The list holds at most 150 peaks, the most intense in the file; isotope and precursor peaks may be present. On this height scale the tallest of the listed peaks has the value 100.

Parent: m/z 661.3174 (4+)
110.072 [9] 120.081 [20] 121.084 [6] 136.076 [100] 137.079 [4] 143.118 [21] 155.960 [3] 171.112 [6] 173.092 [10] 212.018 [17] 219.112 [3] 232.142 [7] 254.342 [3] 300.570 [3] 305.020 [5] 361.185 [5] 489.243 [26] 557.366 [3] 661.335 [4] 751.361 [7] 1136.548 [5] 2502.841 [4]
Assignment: GIYPSSANYSTDLHSLGQYVQEGR
Est. probability: 90%
Mods: none
Formula: C115H172N32O40
Precursor error: -0.1 ppm
Explained intensity: 70%
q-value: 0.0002
Organism: Bacillus subtilis
Neutral mass: 2641.240 Da
Order not fixed by the main ion series: G1-I2, Y3-H14, S15-Q18, Y19-V20, G23-R24
Explained peaks: {"110.072": "immonium H", "136.076": "immonium Y", "137.079": "immonium Y M+1", "143.118": "a2", "171.112": "b2", "232.142": "y2", "361.185": "y3", "489.243": "y4", "751.361": "y6", "1136.548": "y10"}

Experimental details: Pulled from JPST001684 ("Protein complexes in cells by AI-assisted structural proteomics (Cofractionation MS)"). Biological source: Bacillus subtilis subsp. subtilis str. 168. Sample details: strain: 168. The protein sample was treated with trypsin for digestion. Instrument: Q Exactive.